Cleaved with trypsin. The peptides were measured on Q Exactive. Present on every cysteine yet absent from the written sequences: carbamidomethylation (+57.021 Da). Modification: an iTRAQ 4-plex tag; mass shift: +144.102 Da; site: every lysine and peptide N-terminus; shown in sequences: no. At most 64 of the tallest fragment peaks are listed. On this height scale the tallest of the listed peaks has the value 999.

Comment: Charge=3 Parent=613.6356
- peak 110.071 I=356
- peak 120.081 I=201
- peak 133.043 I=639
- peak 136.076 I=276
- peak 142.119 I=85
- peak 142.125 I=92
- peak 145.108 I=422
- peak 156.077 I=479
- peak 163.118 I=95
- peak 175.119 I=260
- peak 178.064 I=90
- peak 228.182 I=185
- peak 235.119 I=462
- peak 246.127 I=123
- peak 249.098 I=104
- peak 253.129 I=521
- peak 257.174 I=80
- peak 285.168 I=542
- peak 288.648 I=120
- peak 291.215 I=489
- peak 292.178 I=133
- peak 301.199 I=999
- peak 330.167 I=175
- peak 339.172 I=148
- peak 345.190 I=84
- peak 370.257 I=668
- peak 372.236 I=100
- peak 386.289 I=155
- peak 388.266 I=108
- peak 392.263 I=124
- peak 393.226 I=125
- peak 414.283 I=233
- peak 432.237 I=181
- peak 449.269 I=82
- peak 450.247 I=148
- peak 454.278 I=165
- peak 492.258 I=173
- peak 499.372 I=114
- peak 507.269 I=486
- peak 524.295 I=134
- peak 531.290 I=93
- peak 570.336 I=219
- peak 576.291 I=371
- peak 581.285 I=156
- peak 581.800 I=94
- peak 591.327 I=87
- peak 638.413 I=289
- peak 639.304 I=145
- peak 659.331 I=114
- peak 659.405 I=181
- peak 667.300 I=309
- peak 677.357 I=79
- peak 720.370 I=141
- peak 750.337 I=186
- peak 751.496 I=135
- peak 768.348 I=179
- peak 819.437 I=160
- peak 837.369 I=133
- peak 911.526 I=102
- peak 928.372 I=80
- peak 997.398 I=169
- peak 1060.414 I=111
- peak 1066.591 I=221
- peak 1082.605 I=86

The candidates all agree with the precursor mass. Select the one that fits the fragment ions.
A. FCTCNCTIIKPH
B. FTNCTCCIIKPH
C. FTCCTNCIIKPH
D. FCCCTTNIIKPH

Which one? B, FTNCTCCIIKPH. b and y ions that find a matching peak: 5 for A, 11 for B, 8 for C and 5 for D.

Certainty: very strong, 99%
Annotation:
110.07 Imm-H
120.08 Imm-F
133.04 Imm-C(cam)
145.11 tag ion
156.08 y1
235.12 y2-H2O
253.13 y2
292.18 b1
393.23 b2
499.37 IIK internal
507.27 b3
638.41 y4
639.30 a4
659.41 CIIK internal
667.30 b4
750.34 b5-H2O
751.50 y5
768.35 b5
911.53 y6
928.37 b6